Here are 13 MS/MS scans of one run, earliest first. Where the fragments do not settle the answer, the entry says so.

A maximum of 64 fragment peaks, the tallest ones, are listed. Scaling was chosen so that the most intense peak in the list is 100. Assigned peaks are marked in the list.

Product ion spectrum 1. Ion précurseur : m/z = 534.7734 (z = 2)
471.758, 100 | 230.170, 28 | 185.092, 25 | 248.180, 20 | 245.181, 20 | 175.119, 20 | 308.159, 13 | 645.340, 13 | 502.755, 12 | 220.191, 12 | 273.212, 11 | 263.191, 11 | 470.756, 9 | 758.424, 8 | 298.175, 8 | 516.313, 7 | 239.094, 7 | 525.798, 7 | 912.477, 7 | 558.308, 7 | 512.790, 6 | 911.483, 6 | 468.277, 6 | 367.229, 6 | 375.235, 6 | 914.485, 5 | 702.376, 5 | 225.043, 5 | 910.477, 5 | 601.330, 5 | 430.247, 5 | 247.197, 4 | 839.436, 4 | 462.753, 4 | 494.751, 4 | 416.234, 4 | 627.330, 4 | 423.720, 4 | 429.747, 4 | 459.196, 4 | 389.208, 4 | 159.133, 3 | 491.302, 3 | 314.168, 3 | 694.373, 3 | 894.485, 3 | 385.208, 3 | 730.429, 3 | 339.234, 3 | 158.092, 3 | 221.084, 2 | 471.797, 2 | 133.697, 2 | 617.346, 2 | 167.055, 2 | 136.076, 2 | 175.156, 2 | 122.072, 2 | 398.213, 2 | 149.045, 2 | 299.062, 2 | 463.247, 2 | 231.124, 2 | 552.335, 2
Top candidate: none found
Part of the spectrum fits: (tmt)-HTPETVR/2 at m/z 534.80, with 175.119 y1; 375.235 y3; 468.277 b2; 601.330 y5; 694.373 b4; 702.376 y6; 894.485 b6

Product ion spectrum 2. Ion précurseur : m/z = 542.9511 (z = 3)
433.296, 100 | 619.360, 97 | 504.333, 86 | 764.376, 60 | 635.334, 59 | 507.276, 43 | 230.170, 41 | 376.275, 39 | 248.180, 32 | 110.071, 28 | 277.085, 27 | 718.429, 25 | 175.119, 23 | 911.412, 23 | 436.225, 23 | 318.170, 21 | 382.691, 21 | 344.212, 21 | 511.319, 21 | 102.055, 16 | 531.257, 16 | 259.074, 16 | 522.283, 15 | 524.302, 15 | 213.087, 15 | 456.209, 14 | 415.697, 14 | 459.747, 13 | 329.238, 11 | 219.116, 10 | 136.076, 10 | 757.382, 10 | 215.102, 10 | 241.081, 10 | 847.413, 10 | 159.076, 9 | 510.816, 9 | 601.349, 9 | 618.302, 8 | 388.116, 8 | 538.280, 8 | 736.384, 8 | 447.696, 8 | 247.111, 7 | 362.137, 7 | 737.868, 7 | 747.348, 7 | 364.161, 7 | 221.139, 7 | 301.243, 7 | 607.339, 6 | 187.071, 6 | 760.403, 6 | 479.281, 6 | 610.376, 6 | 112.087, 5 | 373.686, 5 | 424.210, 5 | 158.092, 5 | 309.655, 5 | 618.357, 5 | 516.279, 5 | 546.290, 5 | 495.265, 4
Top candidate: no peptide assigned

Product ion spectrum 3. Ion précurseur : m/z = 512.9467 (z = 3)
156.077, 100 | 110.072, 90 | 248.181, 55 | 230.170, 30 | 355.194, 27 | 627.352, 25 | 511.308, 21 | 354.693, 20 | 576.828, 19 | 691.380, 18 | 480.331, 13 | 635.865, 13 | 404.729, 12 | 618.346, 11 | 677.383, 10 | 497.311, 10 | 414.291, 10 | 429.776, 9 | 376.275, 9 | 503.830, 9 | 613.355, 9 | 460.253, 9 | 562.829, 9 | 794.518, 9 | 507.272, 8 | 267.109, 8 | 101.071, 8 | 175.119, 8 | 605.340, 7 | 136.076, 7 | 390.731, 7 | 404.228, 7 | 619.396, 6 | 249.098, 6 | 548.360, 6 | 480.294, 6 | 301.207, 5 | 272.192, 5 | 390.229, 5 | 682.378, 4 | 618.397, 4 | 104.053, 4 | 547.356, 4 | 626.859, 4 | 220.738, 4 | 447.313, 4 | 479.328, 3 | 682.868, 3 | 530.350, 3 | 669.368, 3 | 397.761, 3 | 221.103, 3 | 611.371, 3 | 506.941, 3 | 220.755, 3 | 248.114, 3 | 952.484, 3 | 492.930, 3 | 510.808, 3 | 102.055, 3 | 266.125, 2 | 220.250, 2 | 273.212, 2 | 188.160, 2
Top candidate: no peptide assigned

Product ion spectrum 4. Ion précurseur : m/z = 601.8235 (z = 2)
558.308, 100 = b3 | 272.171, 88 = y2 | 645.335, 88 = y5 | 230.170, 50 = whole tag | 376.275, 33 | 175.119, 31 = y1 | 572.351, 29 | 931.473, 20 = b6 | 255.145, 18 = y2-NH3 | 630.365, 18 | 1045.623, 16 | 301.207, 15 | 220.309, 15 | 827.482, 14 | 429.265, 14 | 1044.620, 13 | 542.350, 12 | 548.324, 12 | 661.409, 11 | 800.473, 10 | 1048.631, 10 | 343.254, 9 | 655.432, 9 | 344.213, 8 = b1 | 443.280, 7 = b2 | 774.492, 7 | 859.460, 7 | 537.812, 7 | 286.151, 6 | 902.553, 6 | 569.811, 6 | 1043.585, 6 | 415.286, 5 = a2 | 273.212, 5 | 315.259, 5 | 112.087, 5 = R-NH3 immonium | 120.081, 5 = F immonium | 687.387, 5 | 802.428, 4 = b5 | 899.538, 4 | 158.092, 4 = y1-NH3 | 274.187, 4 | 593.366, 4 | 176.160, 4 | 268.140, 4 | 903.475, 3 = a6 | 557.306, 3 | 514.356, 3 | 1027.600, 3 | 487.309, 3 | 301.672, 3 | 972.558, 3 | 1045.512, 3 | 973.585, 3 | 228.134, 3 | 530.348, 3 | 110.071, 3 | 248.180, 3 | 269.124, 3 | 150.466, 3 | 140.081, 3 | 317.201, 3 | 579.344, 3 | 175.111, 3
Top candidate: (tmt)-NVDPFEPR
Probability correct: 85%
Runners-up: none
Mods: a TMT 6/10/11-plex tag on the N-terminus
Likely interfering peptide: (tmt)-AQILGDK(tmt)/2 at m/z 601.88, with 376.275 y1; 429.265 b2; 542.350 b3; 548.324 y3; 655.432 b4; 661.409 y4; 774.492 y5; 827.482 b6; 902.553 y6

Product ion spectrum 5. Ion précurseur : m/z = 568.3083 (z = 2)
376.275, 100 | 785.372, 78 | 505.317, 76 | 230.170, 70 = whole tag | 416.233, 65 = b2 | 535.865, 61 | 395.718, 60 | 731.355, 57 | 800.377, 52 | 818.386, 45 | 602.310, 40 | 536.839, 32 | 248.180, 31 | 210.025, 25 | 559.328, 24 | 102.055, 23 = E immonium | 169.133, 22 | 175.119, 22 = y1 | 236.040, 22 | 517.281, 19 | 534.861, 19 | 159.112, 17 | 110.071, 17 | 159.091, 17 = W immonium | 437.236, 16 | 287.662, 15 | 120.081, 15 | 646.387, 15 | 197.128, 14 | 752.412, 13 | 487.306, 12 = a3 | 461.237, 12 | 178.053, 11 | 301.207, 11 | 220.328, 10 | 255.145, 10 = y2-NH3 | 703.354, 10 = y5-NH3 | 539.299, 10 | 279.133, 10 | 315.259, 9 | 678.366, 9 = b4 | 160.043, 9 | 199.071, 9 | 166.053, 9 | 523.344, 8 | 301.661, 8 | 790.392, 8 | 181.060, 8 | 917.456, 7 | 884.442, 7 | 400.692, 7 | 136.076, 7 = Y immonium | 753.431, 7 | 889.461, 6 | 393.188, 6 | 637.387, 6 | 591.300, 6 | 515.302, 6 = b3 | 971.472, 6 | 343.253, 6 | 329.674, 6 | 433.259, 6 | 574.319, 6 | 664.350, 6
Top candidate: (tmt)-GEVYWPR
Probability correct: 50%
Runners-up: none

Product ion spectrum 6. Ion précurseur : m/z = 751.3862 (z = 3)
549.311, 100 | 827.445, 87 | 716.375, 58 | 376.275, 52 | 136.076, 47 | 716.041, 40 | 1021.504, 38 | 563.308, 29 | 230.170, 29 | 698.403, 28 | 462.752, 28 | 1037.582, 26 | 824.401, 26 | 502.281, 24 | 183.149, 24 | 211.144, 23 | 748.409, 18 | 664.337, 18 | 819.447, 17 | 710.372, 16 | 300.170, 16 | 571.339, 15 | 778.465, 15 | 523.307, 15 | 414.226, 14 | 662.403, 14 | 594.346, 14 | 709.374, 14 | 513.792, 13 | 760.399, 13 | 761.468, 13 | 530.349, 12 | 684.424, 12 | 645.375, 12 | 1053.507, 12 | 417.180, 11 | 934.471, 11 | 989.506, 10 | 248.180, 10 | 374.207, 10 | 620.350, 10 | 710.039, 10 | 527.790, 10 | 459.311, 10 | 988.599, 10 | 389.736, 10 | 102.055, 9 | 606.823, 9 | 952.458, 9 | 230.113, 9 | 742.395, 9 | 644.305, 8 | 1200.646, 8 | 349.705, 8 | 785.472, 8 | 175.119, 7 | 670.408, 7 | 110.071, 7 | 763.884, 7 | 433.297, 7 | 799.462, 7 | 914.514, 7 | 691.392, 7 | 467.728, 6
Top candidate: no reliable match

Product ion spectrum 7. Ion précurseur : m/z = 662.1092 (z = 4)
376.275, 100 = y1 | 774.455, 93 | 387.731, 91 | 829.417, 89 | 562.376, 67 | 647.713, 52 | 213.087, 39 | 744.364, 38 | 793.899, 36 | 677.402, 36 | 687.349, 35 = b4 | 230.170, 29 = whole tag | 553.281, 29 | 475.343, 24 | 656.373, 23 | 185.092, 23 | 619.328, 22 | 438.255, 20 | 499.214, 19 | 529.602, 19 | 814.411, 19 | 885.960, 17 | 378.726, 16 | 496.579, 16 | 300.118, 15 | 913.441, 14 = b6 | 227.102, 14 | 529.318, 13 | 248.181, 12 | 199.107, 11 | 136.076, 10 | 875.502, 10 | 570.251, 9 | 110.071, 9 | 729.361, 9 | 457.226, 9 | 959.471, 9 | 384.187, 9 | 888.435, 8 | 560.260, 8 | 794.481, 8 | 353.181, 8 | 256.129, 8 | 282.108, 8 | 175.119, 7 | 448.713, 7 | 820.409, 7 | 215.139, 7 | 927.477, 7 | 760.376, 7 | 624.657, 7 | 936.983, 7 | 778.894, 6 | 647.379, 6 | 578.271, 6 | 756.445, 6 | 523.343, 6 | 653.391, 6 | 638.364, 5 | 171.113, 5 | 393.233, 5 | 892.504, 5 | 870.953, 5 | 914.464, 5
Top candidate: (tmt)-EDVNPELAQSIAATC(cam)RERK(tmt)
Probability correct: 60%
Runners-up: none

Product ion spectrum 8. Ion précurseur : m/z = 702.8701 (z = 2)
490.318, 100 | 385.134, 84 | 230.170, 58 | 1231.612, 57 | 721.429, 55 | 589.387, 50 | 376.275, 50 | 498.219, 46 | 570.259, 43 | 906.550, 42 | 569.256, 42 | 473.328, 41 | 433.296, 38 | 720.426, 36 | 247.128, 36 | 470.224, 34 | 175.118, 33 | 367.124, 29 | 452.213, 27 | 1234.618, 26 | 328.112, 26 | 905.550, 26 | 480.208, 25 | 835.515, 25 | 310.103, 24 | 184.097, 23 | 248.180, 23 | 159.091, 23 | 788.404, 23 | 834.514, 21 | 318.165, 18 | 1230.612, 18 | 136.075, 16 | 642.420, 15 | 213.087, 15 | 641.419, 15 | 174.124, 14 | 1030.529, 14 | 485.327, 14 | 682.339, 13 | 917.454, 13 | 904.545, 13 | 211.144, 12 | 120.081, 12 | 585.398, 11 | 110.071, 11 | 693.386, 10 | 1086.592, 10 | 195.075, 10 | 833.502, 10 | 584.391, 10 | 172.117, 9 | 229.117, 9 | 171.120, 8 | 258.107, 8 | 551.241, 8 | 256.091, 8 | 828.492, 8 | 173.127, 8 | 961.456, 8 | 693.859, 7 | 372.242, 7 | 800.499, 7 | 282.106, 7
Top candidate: none found

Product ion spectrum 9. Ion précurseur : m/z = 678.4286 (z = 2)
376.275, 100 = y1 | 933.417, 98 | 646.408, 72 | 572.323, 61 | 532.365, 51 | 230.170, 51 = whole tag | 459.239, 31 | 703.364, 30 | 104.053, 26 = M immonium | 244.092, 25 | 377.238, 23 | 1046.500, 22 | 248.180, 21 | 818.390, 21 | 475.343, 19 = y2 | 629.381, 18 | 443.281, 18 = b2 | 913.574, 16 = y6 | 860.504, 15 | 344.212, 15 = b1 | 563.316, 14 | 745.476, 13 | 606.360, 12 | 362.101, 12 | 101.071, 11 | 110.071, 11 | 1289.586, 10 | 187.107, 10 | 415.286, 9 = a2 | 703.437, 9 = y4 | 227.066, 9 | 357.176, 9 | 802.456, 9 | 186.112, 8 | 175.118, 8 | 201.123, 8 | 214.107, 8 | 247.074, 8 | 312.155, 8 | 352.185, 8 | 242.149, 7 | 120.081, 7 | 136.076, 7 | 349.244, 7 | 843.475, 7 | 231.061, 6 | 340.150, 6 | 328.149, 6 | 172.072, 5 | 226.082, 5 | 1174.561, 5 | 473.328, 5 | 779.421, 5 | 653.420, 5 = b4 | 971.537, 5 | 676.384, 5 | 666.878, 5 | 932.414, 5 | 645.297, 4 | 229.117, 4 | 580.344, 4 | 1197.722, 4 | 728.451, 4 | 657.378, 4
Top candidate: (tmt)-NVPLPMVK(tmt)
Probability correct: 70%
Runners-up: none
Likely interfering peptide: (tmt)-GGDIMDDLQDVNGVK(tmt)/3 at m/z 678.69, with 459.239 b3; 532.365 y3; 572.323 b4; 646.408 y4; 703.364 b5; 745.476 y5; 818.390 b6; 860.504 y6; 933.417 b7; 1046.500 b8; 1174.561 b9; 1289.586 b10

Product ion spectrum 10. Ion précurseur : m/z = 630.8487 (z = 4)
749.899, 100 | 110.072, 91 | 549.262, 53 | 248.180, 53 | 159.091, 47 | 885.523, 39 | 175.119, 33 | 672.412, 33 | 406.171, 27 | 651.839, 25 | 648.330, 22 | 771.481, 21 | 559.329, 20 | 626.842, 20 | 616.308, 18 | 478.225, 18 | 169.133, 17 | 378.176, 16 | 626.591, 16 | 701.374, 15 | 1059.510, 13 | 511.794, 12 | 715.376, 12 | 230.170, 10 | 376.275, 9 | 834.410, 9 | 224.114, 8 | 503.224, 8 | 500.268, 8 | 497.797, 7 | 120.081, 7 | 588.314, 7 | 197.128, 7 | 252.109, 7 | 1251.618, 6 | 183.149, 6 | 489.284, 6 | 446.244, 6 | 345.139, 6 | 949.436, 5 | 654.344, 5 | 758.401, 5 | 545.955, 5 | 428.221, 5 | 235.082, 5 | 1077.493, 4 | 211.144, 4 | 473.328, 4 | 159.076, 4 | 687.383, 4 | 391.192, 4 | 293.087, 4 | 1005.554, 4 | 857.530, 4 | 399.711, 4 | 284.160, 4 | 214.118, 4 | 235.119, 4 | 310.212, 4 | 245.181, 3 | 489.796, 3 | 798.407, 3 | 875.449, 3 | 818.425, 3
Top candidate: unassigned

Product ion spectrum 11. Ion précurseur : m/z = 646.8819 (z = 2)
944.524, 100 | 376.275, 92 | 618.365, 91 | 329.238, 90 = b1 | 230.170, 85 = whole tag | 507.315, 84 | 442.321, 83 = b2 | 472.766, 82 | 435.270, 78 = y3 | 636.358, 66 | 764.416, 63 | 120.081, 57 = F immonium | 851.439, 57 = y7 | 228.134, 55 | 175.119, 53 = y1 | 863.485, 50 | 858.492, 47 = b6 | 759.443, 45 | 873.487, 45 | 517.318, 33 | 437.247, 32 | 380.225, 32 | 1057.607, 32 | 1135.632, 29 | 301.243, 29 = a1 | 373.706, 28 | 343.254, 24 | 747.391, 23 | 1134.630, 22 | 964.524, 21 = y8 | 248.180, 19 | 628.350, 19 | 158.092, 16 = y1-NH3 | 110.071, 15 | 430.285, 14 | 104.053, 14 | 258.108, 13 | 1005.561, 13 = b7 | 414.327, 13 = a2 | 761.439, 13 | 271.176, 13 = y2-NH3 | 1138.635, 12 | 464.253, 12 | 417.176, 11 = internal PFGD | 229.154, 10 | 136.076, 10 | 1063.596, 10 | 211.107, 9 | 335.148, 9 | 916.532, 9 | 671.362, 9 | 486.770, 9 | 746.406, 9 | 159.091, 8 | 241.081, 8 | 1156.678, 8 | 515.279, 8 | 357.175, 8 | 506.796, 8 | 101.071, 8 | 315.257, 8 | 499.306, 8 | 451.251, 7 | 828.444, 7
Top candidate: (tmt)-VIPFGDFLR
Probability correct: 75%
Runners-up: none

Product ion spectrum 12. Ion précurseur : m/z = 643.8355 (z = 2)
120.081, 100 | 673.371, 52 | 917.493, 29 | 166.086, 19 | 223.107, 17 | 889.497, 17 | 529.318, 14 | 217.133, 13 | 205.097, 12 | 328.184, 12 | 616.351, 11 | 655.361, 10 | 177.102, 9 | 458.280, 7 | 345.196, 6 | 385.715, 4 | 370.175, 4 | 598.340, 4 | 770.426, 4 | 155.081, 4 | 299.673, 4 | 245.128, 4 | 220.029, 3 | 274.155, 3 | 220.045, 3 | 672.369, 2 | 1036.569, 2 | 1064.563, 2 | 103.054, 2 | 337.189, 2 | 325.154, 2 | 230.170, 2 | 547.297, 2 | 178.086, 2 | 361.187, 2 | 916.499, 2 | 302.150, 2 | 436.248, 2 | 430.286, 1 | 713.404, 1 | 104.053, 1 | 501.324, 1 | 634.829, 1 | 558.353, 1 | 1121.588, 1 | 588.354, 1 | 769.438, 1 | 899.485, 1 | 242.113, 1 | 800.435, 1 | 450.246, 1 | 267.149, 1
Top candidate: unknown

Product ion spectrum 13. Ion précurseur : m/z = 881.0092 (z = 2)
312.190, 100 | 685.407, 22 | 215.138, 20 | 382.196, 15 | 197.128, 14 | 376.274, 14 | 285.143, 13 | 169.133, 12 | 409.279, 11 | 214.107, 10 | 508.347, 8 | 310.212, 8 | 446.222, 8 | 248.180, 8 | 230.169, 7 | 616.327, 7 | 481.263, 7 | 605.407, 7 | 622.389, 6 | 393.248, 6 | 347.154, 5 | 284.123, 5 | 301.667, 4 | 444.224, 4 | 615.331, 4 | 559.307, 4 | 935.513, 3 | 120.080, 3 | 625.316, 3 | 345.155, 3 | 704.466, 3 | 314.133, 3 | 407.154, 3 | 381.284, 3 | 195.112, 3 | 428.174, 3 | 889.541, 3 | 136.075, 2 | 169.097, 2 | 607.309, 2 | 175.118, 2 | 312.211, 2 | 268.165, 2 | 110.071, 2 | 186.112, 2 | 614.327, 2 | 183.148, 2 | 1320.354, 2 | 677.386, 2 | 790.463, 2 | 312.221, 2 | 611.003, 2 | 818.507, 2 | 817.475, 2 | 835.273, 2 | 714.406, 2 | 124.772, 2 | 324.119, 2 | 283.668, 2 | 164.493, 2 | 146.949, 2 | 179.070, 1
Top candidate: no confident match

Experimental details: Sample: Oceanidesulfovibrio marinus. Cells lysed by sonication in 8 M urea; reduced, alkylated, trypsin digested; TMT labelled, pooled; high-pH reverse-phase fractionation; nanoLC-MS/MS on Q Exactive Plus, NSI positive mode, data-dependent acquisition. Sample conditions: run type: fraction series; strain: CS1; material: cells. Proteins were digested with trypsin. Instrument and fragmentation method: Q Exactive Plus, HCD.